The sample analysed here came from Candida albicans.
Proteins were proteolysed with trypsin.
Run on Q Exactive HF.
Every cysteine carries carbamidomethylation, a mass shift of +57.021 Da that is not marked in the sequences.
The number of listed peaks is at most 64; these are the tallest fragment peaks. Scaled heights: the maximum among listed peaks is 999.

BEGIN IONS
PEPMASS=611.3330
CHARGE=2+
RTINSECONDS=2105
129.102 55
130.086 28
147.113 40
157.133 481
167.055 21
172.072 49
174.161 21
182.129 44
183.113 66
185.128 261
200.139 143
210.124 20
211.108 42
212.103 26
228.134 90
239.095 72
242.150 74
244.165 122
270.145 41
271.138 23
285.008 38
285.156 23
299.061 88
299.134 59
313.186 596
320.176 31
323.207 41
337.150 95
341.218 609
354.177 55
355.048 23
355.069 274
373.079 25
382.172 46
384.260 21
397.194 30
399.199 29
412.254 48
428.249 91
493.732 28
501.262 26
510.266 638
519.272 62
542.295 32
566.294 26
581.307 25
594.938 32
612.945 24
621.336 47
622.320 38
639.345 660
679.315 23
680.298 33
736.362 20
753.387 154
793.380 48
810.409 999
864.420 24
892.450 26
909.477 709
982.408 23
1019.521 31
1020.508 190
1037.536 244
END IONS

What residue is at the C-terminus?
Lysine, symbol K.

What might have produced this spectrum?
AIQVGNPNSPPK
ID confidence: 99%

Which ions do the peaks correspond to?
147.113 -> y1 | 244.165 -> y2 | 341.218 -> y3 | 428.249 -> y4 | 542.295 -> y5 | 639.345 -> y6 | 320.176 -> y6^2 | 753.387 -> y7 | 810.409 -> y8 | 909.477 -> y9 | 1037.536 -> y10 | 519.272 -> y10^2 | 185.128 -> b2 | 313.186 -> b3 | 412.254 -> b4 | 129.102 -> y1-H2O | 130.086 -> y1-NH3 | 323.207 -> y3-H2O | 621.336 -> y6-H2O | 622.320 -> y6-NH3 | 736.362 -> y7-NH3 | 793.380 -> y8-NH3 | 397.194 -> y8-NH3^2 | 892.450 -> y9-NH3 | 1019.521 -> y10-H2O | 1020.508 -> y10-NH3 | 510.266 -> y10-H2O^2 | 566.294 -> b6-NH3 | 864.420 -> b9-NH3 | 157.133 -> a2 | 384.260 -> a4 | 172.072 -> int(GN) | 200.139 -> int(QV-CO) | 212.103 -> int(NP) | 228.134 -> int(QV) | 242.150 -> int(IQ) | 271.138 -> int(VGN) | 285.156 -> int(QVG) | 299.134 -> int(PNS) | 399.199 -> int(QVGN)